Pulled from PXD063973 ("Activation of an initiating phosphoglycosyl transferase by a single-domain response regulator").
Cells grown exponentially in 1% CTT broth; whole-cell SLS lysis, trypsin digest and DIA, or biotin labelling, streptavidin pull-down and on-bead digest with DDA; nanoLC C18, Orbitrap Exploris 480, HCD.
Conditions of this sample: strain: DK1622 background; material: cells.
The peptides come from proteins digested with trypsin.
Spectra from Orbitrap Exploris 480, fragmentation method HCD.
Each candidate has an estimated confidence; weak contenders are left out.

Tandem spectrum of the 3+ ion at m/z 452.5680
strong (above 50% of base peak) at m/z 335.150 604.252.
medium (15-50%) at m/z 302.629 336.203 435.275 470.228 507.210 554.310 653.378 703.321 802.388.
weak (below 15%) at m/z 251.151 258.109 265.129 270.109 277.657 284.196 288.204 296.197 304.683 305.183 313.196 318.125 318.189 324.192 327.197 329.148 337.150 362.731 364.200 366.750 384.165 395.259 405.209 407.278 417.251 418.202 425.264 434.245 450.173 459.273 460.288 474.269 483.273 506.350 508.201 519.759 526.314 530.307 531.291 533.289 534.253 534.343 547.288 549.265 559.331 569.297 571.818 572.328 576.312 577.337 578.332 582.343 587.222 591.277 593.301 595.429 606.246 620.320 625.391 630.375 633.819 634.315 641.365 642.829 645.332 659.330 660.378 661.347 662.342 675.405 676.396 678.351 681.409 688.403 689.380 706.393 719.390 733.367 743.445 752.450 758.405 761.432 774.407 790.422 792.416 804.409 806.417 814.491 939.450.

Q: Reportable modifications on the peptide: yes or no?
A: Yes. What should be reported: carbamidomethylation on C11.

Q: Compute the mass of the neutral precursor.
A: Subtract 1.00728 from the m/z and multiply the result by 3: 1354.682 Da.

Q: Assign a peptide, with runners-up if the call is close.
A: AFVVHVVPGDC[Carbamidomethyl]R
Assignment confidence: very strong

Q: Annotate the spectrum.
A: 270.109 (internal PGD) | 277.657 (b5++) | 296.197 (internal VVP) | 302.629 (y5++) | 318.125 (y2-NH3+) | 318.189 (b6-H2O++) | 327.197 (b6++) | 335.150 (y2+) | 336.203 (internal VVH) | 417.251 (b4+) | 435.275 (internal VVHV) | 450.173 (y3+) | 470.228 (y8++) | 483.273 (internal FVVH) | 519.759 (y9++) | 526.314 (a5+) | 554.310 (b5+) | 569.297 (y10++) | 587.222 (y5-NH3+) | 604.252 (y5+) | 633.819 (y11-H2O++) | 634.315 (y11-NH3++) | 642.829 (y11++) | 653.378 (b6+) | 678.351 (precursor++) | 703.321 (y6+) | 752.450 (b7+) | 802.388 (y7+) | 939.450 (y8+)